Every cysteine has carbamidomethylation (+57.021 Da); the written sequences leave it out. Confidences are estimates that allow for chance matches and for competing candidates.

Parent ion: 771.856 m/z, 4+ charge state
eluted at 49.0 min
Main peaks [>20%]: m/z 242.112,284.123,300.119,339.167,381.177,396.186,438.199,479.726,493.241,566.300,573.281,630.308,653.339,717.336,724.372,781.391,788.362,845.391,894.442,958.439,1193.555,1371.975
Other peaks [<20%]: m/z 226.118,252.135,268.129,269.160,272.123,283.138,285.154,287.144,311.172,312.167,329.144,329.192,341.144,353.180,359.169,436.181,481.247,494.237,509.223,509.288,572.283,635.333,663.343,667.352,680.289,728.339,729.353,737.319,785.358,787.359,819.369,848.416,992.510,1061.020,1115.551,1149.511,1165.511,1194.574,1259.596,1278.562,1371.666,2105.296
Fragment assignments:
226.118 → PGA internal
242.112 → GAP[+15.9949] internal
252.135 → GPP internal
268.129 → P[+15.9949]GP internal
283.138 → GPQ internal
284.123 → PGE internal
287.144 → y5++
300.119 → GEP[+15.9949] internal
312.167 → y3-NH3
329.144 → P[+15.9949]GAS internal
329.192 → y3
339.167 → PGAP[+15.9949] internal
359.169 → y7++
381.177 → PPGE internal
396.186 → P[+15.9949]GPQ internal
479.726 → y10++
493.241 → P[+15.9949]GPPGA internal
566.300 → y6-CH4SO
573.281 → y5
630.308 → y6
653.339 → y7-CH4SO
663.343 → b8
717.336 → y7
724.372 → y8-CH4SO
781.391 → y9-CH4SO
787.359 → y17-CH4SO++
788.362 → y8
819.369 → y17++
845.391 → y9
894.442 → y10-CH4SO
958.439 → y10
1115.551 → b13
1193.555 → y13-CH4SO
Leading candidate: GLP[+15.9949]GPPGAP[+15.9949]GPQGFQGPPGEP[+15.9949]GEP[+15.9949]GASGPM[+15.9949]GPR
P(correct): 20%
Other possibilities: GLP[+15.9949]GPPGAP[+15.9949]GPQGFQGPP[+15.9949]GEPGEP[+15.9949]GASGPM[+15.9949]GPR (confidence 20%)
Positional isomers that this scan does not fully resolve.
Measured neutral mass: 3083.395 Da

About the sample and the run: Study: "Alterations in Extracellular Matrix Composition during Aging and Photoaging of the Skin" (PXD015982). The specimen is from Homo sapiens. Conditions of this sample: material: skin, forearm (sun-exposed); extract: insoluble ECM fraction (CNBr digest). Cleaved with trypsin. Instrument: LTQ Orbitrap Velos; fragmentation: HCD.